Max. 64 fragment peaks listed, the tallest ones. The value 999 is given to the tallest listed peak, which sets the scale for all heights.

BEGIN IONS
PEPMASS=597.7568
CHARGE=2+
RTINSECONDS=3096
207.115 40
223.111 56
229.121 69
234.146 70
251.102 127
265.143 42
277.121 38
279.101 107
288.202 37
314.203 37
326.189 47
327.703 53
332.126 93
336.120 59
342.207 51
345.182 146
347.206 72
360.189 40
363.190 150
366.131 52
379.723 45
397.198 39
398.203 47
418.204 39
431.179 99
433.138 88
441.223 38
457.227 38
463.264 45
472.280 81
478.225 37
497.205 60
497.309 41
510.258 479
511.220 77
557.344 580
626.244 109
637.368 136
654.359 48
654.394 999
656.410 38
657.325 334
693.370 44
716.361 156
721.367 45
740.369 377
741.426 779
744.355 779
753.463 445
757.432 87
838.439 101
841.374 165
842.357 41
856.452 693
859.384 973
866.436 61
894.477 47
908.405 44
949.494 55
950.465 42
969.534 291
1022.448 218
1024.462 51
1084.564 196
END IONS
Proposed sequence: GDYDSFFESK
Reliability: near certain
Other contenders: none close
PTMs: none
Matched intensity: 35%
Cleavages seen: 7 of 9
Organism: Homo sapiens
Measured neutral mass: 1193.499 Da
Fragment annotation: 234.15 = y2+ | 336.12 = b3+ | 345.18 = y3-H2O+ | 363.19 = y3+ | 366.13 = int YDS | 433.14 = b4-H2O+ | 497.21 = int DSFF | 510.26 = y4+ | 511.22 = int SFFE | 657.33 = y5+ | 744.36 = y6+ | 841.37 = y7-H2O+ | 842.36 = y7-NH3+ | 859.38 = y7+ | 1022.45 = y8+

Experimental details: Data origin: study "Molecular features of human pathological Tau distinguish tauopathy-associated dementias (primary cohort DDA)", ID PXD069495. Sample from Homo sapiens. Sample details: material: cerebral cortex; clinical group: Alzheimer disease; extract: sarkosyl-insoluble fraction. Proteins were cut into peptides with trypsin. Instrument of acquisition: timsTOF Pro.